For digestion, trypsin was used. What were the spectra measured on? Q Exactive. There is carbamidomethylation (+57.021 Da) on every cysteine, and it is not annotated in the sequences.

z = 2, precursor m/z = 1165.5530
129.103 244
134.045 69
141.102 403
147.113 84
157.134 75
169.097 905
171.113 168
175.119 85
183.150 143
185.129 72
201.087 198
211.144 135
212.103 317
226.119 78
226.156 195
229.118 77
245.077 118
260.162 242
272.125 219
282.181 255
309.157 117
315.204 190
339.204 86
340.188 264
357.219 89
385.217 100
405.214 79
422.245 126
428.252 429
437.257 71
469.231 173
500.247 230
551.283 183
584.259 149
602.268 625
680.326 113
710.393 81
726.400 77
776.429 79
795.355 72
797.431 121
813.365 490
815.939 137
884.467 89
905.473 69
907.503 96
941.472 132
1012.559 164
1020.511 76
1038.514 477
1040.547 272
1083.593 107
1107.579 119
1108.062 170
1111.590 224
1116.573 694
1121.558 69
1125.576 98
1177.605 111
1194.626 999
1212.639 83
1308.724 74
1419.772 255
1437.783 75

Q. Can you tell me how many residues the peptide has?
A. 22 residues.

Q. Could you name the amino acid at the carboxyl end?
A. Residue: aspartate (D).

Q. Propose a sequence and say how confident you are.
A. REVNGGLASGVAT[+79.9663]PKPNPLEED [firm]

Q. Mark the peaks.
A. 134.045 y1 +D, 602.268 y5, 813.365 y7 +PN, 1038.514 y9 +PK, 385.217 b3 +REV, 726.400 b7, 797.431 b8 +A, 884.467 b9 +S, 941.472 b10 +G, 1040.547 b11 +V, 1111.590 b12 +A, 245.077 y2-H2O, 584.259 y5-H2O, 795.355 y7-H2O, 1020.511 y9-H2O, 1121.558 y10-H3PO4, 1194.626 b13-H3PO4, 1419.772 b15-H3PO4, 710.393 b15-H3PO4^2, 815.939 b17-H3PO4^2, 357.219 a3, 1012.559 a11, 1083.593 a12, 1116.573 p-H3PO4^2, 157.134 LA-CO internal, 171.113 GL internal, 183.150 PL-CO internal, 185.129 LA internal, 211.144 PL internal, 212.103 PN internal, 226.156 PK internal, 229.118 EV internal, 309.157 PNP internal, 340.188 PLE internal, 469.231 PLEE internal, 551.283 PNPLE internal, 680.326 PNPLEE internal

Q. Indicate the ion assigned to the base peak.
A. The ion b13-H3PO4 accounts for m/z 1194.626: the first 13 residues (REVNGGLASGVAT), charge 1+ after loss of phosphoric acid.

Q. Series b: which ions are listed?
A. b3, b7, b8, b9, b10, b11 and b12.